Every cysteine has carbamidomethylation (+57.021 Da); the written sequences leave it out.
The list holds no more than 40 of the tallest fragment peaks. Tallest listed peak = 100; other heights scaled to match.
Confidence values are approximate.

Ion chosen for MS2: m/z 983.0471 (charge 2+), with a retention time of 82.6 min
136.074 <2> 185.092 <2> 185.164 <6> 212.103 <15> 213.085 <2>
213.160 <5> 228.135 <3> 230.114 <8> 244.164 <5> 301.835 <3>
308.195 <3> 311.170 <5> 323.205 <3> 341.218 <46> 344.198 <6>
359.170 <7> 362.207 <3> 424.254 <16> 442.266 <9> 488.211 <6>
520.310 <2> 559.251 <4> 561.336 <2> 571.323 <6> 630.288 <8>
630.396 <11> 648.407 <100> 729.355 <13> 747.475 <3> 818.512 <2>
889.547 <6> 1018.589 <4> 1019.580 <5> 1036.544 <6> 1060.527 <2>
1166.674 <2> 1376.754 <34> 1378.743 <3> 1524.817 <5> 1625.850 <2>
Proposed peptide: LVQTFPNFEAAVPPLPPK [99%]
Molecular formula: C95H145N21O24
Calculated mass: 1964.0771 Da
Mass error: +1.3 ppm
Share of listed intensity explained: 80%
From protein: Endosomal/vacuolar adapter protein YPT35 (SMACR_12600, A0A8S9A348)
Observed mass: 1964.080 Da
Residues whose order the peaks leave open: L1-V2, P6-F8, P13-P16, P17-K18
Peak identities:
244.164: y2
648.407: y6
747.475: y7
818.512: y8
889.547: y9
1018.589: y10
1376.754: y13
213.160: b2
341.218: b3
442.266: b4
323.205: b3-H2O
424.254: b4-H2O
571.323: b5-H2O
185.164: a2
212.103: int. PN
228.135: int. VQ
230.114: int. QT
308.195: int. PPL
359.170: int. FPN
488.211: int. PNFE
559.251: int. PNFEA
630.288: int. PNFEAA

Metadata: Sampled organism(s): Sordaria macrospora. Sample conditions: strain: R19027 (wild type); genotype: wild type; genome: PRJNA391581; material: mycelium; time: 7 days; medium: BMM liquid medium; method: trypsin digestion, pH 8. enzyme=trypsin.